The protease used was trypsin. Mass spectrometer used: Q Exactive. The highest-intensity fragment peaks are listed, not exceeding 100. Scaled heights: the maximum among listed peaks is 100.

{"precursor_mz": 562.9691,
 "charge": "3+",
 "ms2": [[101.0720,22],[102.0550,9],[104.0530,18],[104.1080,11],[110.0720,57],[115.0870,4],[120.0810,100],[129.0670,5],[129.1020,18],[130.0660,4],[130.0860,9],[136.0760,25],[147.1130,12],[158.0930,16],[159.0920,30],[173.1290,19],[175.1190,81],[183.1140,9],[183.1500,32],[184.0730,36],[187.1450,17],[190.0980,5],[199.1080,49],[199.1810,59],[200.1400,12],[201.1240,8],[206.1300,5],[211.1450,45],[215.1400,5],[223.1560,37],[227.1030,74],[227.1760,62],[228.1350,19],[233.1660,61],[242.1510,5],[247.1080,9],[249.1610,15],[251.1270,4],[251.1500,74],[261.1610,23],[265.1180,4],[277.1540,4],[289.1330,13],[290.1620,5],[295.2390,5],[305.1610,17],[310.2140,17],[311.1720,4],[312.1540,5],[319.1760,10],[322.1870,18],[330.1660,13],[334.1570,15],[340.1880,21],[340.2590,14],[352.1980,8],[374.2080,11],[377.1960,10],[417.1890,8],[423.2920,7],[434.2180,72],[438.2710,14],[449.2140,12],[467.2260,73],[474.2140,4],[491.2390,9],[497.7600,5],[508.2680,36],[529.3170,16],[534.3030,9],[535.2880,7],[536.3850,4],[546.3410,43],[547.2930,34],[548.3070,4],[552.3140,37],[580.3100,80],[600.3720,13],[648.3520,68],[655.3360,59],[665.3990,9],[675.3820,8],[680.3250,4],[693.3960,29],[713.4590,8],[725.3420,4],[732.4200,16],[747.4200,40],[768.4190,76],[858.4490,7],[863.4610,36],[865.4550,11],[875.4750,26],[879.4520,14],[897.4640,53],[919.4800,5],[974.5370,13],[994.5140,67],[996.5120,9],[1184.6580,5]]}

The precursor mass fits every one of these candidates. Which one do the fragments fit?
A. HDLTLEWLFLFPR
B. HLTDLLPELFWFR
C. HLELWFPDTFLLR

HLTDLLPELFWFR, option B. Ion types: b and y; matched: 3 for A, 14 for B and 3 for C.

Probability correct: 99%
Marked peaks:
mz,ion
120.0810,imm F
175.1190,y1
580.3100,b5
768.4190,y5
227.1030,int. PE
251.1500,b2
467.2260,b4
994.5140,y7
227.1760,int. LL
233.1660,int. LF-CO
199.1810,int. LL-CO
655.3360,y4
110.0720,imm H
897.4640,y6
199.1080,int. PE-CO
211.1450,int. LP
552.3140,a5
223.1560,a2
508.2680,y3
183.1500,int. LP-CO
159.0920,imm W
693.3960,b6
261.1610,int. LF
340.1880,int. LPE
322.1870,y2
305.1610,y2-NH3
187.1450,int. LT-CO
158.0930,y1-NH3
334.1570,int. FW
879.4520,y6-H2O
330.1660,int. LTD
449.2140,b4-H2O
665.3990,a6
491.2390,y3-NH3
102.0550,imm E
352.1980,b3
675.3820,b6-H2O
497.7600,y7++
312.1540,int. LTD-H2O
919.4800,b8
215.1400,int. LT